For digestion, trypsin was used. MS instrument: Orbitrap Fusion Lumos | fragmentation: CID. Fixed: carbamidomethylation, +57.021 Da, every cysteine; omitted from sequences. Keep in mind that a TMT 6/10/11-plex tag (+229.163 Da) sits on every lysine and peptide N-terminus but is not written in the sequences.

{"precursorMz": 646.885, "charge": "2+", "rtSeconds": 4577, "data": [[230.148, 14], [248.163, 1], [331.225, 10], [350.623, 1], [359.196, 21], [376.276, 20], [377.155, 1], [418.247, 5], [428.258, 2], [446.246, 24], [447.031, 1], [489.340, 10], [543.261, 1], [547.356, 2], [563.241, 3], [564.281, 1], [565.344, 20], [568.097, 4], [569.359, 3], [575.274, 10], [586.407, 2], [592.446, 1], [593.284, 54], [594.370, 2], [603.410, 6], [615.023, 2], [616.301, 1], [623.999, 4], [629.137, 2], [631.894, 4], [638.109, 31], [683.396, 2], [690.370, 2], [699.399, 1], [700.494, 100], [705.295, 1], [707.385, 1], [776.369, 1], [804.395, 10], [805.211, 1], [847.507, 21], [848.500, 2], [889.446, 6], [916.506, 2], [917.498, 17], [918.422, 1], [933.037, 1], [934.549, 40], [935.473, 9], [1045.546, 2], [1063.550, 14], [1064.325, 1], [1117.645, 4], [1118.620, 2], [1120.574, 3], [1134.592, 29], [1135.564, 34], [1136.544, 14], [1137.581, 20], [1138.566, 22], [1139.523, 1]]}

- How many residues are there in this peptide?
  Residues: 7.

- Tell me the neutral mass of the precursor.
  Result 1291.755 Da; calc: (m/z − 1.00728) × 2.

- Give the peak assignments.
  y1 376.276 | y3 603.410 | y5 847.507 | y6 934.549 | b2 446.246 | b4 690.370 | b5 804.395 | b6 917.498 | a1 331.225 | a2 418.247 | y5 isotope 848.500

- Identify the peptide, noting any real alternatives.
  ESFPNLK
P(correct): 0.98

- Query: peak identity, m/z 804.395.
  Identity of m/z 804.395: b5 - the first 5 residues (ESFPN), charge 1+.

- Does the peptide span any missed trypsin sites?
  No site was missed.

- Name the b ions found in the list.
  b2, b4, b5 and b6.